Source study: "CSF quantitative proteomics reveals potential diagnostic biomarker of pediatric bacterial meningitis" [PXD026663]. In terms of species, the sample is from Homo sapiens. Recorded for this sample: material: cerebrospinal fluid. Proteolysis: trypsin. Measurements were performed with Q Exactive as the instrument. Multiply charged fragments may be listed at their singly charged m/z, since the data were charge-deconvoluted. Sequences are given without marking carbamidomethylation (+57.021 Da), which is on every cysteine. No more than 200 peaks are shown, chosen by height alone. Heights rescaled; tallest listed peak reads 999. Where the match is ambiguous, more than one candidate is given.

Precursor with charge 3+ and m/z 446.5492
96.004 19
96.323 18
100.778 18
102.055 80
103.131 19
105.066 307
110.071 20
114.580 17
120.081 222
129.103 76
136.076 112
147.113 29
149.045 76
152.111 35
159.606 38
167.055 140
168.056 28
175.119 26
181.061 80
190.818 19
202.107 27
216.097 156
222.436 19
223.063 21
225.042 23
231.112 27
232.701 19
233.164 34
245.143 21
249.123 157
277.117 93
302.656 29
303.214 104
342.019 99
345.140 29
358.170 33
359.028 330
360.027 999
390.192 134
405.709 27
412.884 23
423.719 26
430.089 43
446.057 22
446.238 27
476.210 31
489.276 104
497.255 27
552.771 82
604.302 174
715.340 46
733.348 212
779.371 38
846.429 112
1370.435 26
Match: SQEFLEDADRK
ID confidence: 99%
PTMs: none | Molecular formula: C56H88N16O22 | Calculated mass: 1336.6259 Da | Error: -0.1 ppm | Share of listed intensity explained: 34% | Bonds covered: 8 of 10 | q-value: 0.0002 | From protein: Vascular cell adhesion protein 1 (VCAM1, P19320) | Protein's organism: Homo sapiens | Observed mass: 1336.626 Da
Peak identities:
- 147.113: y1
- 303.214: y2
- 152.111: y2++
- 489.276: y4
- 245.143: y4++
- 604.302: y5
- 302.656: y5++
- 733.348: y6
- 846.429: y7
- 423.719: y7++
- 497.255: y8++
- 216.097: b2
- 345.140: b3
- 129.103: y1-H2O
- 715.340: y6-H2O
- 358.170: y6-H2O++
- 552.771: y9-H2O++
- 102.055: immonium E
- 120.081: immonium F